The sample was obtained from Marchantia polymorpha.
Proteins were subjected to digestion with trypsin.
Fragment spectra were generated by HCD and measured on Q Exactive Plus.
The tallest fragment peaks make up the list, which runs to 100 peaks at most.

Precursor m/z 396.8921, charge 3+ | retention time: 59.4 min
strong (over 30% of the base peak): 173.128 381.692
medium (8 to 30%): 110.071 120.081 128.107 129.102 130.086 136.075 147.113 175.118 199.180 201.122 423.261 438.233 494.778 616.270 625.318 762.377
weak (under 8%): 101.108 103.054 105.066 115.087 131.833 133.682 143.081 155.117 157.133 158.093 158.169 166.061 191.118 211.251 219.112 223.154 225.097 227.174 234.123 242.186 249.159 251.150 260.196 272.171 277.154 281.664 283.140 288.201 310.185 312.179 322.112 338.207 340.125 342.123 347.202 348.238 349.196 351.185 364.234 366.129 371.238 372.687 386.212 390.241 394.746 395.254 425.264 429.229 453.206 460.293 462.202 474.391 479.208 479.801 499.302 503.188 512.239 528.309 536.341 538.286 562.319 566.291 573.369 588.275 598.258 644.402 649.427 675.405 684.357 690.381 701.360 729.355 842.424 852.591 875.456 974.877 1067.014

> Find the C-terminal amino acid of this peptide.
That is lysine (K).

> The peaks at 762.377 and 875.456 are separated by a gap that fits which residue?
Between the peaks lies a gap of 113.079, matching leucine or isoleucine (L/I), for which the residue mass is 113.084.

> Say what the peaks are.
147.11 [y1+]; 260.20 [y2+]; 423.26 [y3+]; 538.29 [y4+]; 625.32 [y5+]; 762.38 [y6+]; 381.69 [y6++]; 875.46 [y7+]; 438.23 [y7++]; 494.78 [y8++]; 201.12 [b2+]; 129.10 [y1-H2O+]; 130.09 [y1-NH3+]; 242.19 [y2-H2O+]; 372.69 [y6-H2O++]; 429.23 [y7-H2O++]; 173.13 [a2+]; 199.18 [internal-II-CO]; 223.15 [internal-LH-CO]; 225.10 [internal-HS]; 227.17 [internal-II]; 249.16 [internal-YL-CO]; 251.15 [internal-LH]; 277.15 [internal-YL]; 322.11 [internal-HSD-H2O]; 340.13 [internal-HSD]; 364.23 [internal-ILH]; 366.13 [internal-SDY]; 453.21 [internal-LHSD]; 503.19 [internal-HSDY]; 101.11 [immonium K]; 110.07 [immonium H]; 136.08 [immonium Y]

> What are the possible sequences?
SIILHSDYLK
Probability: 99%

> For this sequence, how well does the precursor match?
The error is -0.5 ppm, given a calculated m/z of 396.8923.